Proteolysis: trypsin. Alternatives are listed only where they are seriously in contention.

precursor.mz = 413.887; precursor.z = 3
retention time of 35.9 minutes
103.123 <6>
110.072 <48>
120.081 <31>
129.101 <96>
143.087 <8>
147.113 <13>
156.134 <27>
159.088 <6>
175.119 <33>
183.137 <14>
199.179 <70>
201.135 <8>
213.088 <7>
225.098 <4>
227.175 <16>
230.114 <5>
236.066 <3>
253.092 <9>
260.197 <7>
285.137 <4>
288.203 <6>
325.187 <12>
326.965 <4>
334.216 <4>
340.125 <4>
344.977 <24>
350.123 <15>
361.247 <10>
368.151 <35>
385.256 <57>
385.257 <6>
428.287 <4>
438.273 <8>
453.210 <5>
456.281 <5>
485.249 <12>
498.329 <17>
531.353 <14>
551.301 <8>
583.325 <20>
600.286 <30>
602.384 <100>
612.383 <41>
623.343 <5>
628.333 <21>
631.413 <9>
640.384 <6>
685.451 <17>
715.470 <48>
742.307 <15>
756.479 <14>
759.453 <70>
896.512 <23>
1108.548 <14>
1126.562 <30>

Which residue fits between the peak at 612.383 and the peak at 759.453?
Measured gap 147.070 versus residue mass 147.068: a match to phenylalanine (F).

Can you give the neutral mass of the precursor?
Applying (m/z − 1.00728) × 3 yields 1238.639 Da.

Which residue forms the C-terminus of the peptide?
R = arginine.

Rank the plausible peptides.
- IDDHFNLPIR - 0.99

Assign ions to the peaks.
{"110.072": "immonium H", "120.081": "immonium F", "175.119": "y1", "288.203": "y2", "325.187": "NLP internal", "385.256": "y3", "438.273": "NLPI internal", "612.383": "y5", "759.453": "y6", "896.512": "y7", "1108.548": "y9-H2O", "1126.562": "y9"}

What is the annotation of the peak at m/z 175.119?
It is y1 at m/z 175.119: the last residue (R), charge 1+.

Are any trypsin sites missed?
There are none.

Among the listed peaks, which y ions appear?
y1, y2, y3, y5, y6, y7 and y9.